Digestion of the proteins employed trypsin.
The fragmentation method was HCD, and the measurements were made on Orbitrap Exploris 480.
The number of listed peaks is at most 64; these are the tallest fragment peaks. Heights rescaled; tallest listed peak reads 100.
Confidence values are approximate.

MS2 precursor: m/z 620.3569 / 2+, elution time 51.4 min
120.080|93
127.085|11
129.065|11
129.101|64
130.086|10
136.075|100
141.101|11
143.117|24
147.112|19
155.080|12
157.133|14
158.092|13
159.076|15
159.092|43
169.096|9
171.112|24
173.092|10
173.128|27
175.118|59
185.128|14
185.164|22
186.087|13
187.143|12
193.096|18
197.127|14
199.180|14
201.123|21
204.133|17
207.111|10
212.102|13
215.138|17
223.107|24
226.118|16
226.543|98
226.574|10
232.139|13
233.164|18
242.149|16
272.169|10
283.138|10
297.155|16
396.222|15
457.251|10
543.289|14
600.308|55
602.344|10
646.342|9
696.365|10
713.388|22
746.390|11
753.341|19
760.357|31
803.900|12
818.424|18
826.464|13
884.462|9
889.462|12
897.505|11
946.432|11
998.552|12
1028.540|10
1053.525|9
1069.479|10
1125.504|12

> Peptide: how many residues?
Residues: 14.

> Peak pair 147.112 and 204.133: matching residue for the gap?
The difference is 57.021, which corresponds to glycine (G), residue mass 57.021.

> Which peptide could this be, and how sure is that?
GAITALIGPNGAGK
Estimated confidence: confident, 99%

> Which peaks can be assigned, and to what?
mz,ion
129.065,b(2)+
129.101,y(1)-H2O+
130.086,y(1)-NH3+
147.112,y(1)+
204.133,y(2)+
242.149,b(3)+
396.222,b(5)-H2O+
543.289,y(6)+
600.308,y(7)+
696.365,y(8)-NH3+
713.388,y(8)+
826.464,y(9)+
897.505,y(10)+
998.552,y(11)+

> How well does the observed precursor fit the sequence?
The calculated m/z is 620.3564, so the error is +0.8 ppm.

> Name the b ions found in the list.
b2 and b3.

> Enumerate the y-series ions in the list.
y1, y2, y6, y7, y8, y9, y10 and y11.

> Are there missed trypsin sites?
No.